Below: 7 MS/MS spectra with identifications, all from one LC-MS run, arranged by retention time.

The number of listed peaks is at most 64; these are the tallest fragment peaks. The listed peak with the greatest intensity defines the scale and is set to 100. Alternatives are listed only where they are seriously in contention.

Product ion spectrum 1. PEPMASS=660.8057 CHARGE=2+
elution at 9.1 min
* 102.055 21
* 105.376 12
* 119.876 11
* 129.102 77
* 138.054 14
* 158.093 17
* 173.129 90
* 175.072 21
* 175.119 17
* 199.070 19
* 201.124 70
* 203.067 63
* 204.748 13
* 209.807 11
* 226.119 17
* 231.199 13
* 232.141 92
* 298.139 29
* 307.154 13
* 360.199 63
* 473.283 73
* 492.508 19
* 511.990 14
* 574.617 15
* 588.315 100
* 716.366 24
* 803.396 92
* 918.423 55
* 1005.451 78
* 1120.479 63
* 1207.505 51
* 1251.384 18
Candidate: LSN[Deamidated]SDSQDIQGR
Confidence: 99%
PTMs: deamidation on N3; Share of listed intensity explained: 78%; Bonds covered: 11 of 11; Source protein: TRAF-type zinc finger domain-containing protein 1 (TRAFD1, O14545); Location: 486-497
Annotation:
- y1, 175.119
- y2, 232.141
- y3, 360.199
- y4, 473.283
- y5, 588.315
- y6, 716.366
- y7, 803.396
- y8, 918.423
- y9, 1005.451
- y10, 1120.479
- y11, 1207.505
- b2, 201.124
- y1-NH3, 158.093
- b3-H2O, 298.139
- a2, 173.129
- internal SN[Deamidated]-CO, 175.072
- internal SN[Deamidated], 203.067

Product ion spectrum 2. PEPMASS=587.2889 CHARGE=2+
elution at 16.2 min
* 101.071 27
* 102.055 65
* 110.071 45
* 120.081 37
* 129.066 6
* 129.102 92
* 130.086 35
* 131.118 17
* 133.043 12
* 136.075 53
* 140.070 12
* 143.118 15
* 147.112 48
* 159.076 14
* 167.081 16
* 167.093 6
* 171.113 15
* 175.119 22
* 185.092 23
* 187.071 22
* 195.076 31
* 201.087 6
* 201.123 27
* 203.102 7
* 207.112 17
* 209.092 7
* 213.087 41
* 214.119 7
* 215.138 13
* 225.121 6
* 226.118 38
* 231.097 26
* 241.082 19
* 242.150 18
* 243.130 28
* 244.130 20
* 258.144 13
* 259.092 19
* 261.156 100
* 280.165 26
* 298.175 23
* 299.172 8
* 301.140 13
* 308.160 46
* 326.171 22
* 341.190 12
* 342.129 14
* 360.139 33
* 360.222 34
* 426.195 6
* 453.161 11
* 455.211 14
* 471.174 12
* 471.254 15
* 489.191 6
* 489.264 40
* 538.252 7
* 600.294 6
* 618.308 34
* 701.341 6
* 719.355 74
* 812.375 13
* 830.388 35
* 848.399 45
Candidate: [Gln->pyro-Glu]-QTIETEEVNK
Confidence: 90%
PTMs: cyclisation to pyroglutamate on the N-terminus; Share of listed intensity explained: 65%; Bonds covered: 8 of 9; Source protein: Rho GTPase-activating protein 4 (ARHGAP4, P98171); Location: 372-381
Annotation:
- y1, 147.112
- y2, 261.156
- y3, 360.222
- y4, 489.264
- y5, 618.308
- y6, 719.355
- y7, 848.399
- b2, 213.087
- b3, 326.171
- b4, 455.211
- y1-H2O, 129.102
- y1-NH3, 130.086
- y2-NH3, 244.130
- y4-H2O, 471.254
- y5-H2O, 600.294
- y5-NH3++, 301.140
- y6-H2O, 701.341
- y7-H2O, 830.388
- b2-H2O, 195.076
- b3-H2O, 308.160
- b5-H2O, 538.252
- a2, 185.092
- a3, 298.175
- internal ET-CO, 203.102
- internal VN, 214.119
- internal TI, 215.138
- internal ET, 231.097
- internal EE-H2O, 241.082
- internal EE, 259.092
- internal ETE-H2O, 342.129
- internal ETE, 360.139
- immonium Q, 101.071
- immonium E, 102.055

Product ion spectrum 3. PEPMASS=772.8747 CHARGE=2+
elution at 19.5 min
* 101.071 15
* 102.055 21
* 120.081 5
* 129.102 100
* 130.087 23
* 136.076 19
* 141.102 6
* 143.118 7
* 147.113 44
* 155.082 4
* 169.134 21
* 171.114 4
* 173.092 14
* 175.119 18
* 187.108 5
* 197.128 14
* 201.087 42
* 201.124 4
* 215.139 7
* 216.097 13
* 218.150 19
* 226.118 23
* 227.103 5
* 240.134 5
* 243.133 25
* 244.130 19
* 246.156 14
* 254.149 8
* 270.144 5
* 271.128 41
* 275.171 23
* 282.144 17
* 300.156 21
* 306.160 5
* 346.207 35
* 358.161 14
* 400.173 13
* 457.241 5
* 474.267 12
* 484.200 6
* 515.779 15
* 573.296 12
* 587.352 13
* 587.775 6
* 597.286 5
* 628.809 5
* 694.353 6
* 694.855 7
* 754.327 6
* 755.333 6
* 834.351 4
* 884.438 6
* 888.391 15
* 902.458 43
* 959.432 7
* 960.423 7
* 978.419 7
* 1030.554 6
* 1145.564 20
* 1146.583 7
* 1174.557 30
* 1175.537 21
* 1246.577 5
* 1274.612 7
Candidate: [Acetyl]-DLEDKEGEIQAGAK
Confidence: 99%
PTMs: acetylation on the N-terminus; Share of listed intensity explained: 58%; Bonds covered: 11 of 13; Source protein: Cytoplasmic dynein 1 intermediate chain 2 (DYNC1I2, Q13409); Location: 251-264
Annotation:
- y1, 147.113
- y2, 218.150
- y3, 275.171
- y4, 346.207
- y5, 474.267
- y6, 587.352
- y9, 902.458
- y10, 1030.554
- y10++, 515.779
- y11++, 573.296
- y12, 1274.612
- y13++, 694.353
- b2, 271.128
- b3, 400.173
- y1-H2O, 129.102
- y1-NH3, 130.087
- y2-NH3, 201.124
- y5-NH3, 457.241
- y9-H2O, 884.438
- y12-H2O++, 628.809
- b6-H2O, 754.327
- a2, 243.133
- internal GEI-H2O, 282.144
- internal GEI, 300.156
- internal LED, 358.161
- immonium Q, 101.071
- immonium E, 102.055
- y13++ isotope, 694.855

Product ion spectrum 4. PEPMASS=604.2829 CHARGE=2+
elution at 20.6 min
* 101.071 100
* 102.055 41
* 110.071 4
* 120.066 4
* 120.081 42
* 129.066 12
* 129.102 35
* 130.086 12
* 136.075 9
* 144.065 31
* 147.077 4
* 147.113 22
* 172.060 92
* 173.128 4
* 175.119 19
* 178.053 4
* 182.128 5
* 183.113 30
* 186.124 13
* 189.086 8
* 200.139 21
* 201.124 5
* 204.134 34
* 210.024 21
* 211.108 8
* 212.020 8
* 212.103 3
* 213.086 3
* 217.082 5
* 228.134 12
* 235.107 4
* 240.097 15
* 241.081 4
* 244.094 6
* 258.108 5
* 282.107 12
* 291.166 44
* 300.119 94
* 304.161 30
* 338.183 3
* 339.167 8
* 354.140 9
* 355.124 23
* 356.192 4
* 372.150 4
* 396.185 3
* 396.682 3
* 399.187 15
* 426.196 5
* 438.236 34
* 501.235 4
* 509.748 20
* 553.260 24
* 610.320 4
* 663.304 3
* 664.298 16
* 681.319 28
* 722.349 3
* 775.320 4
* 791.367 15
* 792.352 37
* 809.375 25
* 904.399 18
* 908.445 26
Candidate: [Acetyl]-EQVQQDFSGK
Confidence: 99%
PTMs: acetylation on the N-terminus; Share of listed intensity explained: 75%; Bonds covered: 9 of 9; Source protein: Ankyrin-2 (ANK2, Q01484); Location: 3747-3756
Annotation:
- y1, 147.113
- y2, 204.134
- y3, 291.166
- y4, 438.236
- y5, 553.260
- y6, 681.319
- y7, 809.375
- y8, 908.445
- b1, 172.060
- b2, 300.119
- b3, 399.187
- y1-H2O, 129.102
- y1-NH3, 130.086
- y2-H2O, 186.124
- y6-H2O, 663.304
- y6-NH3, 664.298
- y7-H2O, 791.367
- y7-NH3, 792.352
- y7-H2O++, 396.185
- y7-NH3++, 396.682
- y9-H2O++, 509.748
- b2-H2O, 282.107
- a1, 144.065
- internal QV-CO, 200.139
- internal QV, 228.134
- internal FS, 235.107
- internal QD, 244.094
- internal QVQ, 356.192
- internal QQD, 372.150
- immonium Q, 101.071
- immonium E, 102.055
- immonium F, 120.081

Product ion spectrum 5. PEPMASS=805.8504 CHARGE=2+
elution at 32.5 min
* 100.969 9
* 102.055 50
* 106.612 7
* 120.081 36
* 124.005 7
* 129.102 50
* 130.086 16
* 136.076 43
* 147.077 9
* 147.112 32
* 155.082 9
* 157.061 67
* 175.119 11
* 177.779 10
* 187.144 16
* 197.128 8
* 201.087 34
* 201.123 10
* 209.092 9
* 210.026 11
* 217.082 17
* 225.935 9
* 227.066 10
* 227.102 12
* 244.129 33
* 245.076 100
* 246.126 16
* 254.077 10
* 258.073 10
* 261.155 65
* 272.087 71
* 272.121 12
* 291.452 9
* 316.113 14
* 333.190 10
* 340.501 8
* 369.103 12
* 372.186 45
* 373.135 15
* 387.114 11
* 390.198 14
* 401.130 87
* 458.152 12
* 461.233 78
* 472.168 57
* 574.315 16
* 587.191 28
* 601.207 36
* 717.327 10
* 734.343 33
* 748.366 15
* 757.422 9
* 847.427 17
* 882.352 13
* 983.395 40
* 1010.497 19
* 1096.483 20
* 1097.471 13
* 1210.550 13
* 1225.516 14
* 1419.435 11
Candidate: [Acetyl]-NDEAEYIC[Carbamidomethyl]IAENK
Confidence: 99%
PTMs: acetylation on the N-terminus and carbamidomethylation on C8; Share of listed intensity explained: 70%; Bonds covered: 12 of 12; Source protein: Neural cell adhesion molecule 1 (NCAM1, P13591); Location: 280-292
Annotation:
- y1, 147.112
- y2, 261.155
- y3, 390.198
- y4, 461.233
- y5, 574.315
- y6, 734.343
- y7, 847.427
- y8, 1010.497
- b1, 157.061
- b2, 272.087
- b3, 401.130
- b4, 472.168
- b5, 601.207
- y1-H2O, 129.102
- y1-NH3, 130.086
- y2-NH3, 244.129
- y3-H2O, 372.186
- y6-NH3, 717.327
- b2-H2O, 254.077
- a3, 373.135
- internal EA, 201.087
- internal DE-CO, 217.082
- internal DE-H2O, 227.066
- internal DE, 245.076
- internal DEA, 316.113
- immonium E, 102.055
- immonium Y, 136.076

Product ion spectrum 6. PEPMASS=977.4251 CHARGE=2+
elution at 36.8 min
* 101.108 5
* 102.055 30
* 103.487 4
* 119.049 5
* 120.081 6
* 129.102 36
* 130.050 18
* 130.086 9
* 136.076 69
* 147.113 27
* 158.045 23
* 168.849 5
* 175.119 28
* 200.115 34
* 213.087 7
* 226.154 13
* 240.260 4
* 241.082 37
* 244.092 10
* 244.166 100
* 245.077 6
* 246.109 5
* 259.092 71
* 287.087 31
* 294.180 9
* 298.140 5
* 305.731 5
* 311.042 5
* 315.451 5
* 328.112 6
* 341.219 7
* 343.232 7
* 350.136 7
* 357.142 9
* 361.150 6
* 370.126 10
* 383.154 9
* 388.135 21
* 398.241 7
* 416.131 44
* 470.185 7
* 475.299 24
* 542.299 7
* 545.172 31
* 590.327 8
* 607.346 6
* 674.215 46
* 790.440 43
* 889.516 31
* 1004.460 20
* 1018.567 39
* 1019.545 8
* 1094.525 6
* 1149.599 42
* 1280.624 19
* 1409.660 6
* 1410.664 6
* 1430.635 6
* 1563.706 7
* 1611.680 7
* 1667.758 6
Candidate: [Acetyl]-DEEEEMMEVSLDATKR
Confidence: 99%
PTMs: acetylation on the N-terminus; Share of listed intensity explained: 51%; Bonds covered: 12 of 15; Source protein: Tenascin-R (TNR, Q92752); Location: 812-827
Annotation:
- y1, 175.119
- y4, 475.299
- y5, 590.327
- y7, 790.440
- y8, 889.516
- y9, 1018.567
- y10, 1149.599
- y11, 1280.624
- y12, 1409.660
- y14, 1667.758
- b1, 158.045
- b2, 287.087
- b3, 416.131
- b4, 545.172
- b5, 674.215
- a1, 130.050
- a2, 259.092
- a3, 388.135
- immonium K, 101.108
- immonium E, 102.055
- y12 isotope, 1410.664

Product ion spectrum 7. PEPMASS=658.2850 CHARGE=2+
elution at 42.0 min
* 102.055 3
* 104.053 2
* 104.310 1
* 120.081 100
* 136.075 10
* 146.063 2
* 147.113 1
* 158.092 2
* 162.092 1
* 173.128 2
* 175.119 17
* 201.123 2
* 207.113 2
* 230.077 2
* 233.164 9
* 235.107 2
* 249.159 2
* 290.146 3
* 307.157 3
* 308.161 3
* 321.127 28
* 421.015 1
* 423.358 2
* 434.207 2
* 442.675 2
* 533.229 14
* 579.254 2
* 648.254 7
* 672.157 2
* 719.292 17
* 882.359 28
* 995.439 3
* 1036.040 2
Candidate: [Acetyl]-MFLYADNEDR
Confidence: 99%
PTMs: acetylation on the N-terminus; Share of listed intensity explained: 88%; Bonds covered: 7 of 9; Source protein: Vacuolar protein sorting-associated protein VTA1 homolog (VTA1, Q9NP79); Location: 97-106
Annotation:
- y1, 175.119
- y2, 290.146
- y4, 533.229
- y5, 648.254
- y6, 719.292
- y7, 882.359
- y8, 995.439
- b2, 321.127
- b3, 434.207
- y1-NH3, 158.092
- b4-H2O, 579.254
- a1, 146.063
- internal YA-CO, 207.113
- internal DN, 230.077
- internal YA, 235.107
- immonium E, 102.055
- immonium M, 104.053
- immonium F, 120.081
- immonium Y, 136.075

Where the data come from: Sample organism: Homo sapiens. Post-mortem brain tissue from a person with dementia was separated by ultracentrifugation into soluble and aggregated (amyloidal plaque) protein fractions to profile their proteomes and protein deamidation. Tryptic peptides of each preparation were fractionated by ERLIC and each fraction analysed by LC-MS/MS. The peptides result from digestion with trypsin. The technique used to fragment the peptides was HCD.